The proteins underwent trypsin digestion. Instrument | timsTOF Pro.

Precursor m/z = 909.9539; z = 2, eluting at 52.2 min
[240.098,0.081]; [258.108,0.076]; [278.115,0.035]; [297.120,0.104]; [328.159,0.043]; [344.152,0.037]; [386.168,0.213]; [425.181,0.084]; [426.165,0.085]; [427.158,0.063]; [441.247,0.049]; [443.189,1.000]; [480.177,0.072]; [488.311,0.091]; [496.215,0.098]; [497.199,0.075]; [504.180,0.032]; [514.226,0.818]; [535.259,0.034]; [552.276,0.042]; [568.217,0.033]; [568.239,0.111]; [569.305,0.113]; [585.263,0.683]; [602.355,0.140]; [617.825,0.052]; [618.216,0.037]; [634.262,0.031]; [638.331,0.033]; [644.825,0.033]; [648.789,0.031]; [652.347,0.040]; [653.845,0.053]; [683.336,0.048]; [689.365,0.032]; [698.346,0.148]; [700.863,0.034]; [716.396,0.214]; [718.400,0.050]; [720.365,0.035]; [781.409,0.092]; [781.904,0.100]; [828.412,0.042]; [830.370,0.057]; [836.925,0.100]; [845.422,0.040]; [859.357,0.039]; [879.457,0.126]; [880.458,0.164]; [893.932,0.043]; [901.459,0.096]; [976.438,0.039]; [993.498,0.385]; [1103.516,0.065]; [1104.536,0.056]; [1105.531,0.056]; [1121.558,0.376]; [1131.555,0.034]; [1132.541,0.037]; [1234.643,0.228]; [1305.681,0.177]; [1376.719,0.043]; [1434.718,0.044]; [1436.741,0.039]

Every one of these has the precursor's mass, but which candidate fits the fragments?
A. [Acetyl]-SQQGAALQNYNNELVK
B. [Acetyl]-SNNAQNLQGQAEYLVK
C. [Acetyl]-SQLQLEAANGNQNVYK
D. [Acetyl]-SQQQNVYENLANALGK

Candidate A: [Acetyl]-SQQGAALQNYNNELVK.

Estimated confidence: secure
Interpreted peaks: 488.311 y4, 602.355 y5, 716.396 y6, 879.457 y7, 993.498 y8, 1121.558 y9, 1234.643 y10, 617.825 y10²⁺, 1305.681 y11, 1376.719 y12, 781.409 y14²⁺, 258.108 b2, 386.168 b3, 443.189 b4, 514.226 b5, 585.263 b6, 698.346 b7, 1103.516 b10, 1104.536 y9-NH3, 552.276 y9-H2O²⁺, 644.825 y11-NH3²⁺, 836.925 y15-NH3²⁺, 240.098 b2-H2O, 425.181 b4-H2O, 426.165 b4-NH3, 496.215 b5-H2O, 497.199 b5-NH3, 568.239 b6-NH3, 278.115 int(NY), 328.159 int(QGAA), 781.904 y14²⁺ iso1, 1105.531 y9-NH3 iso1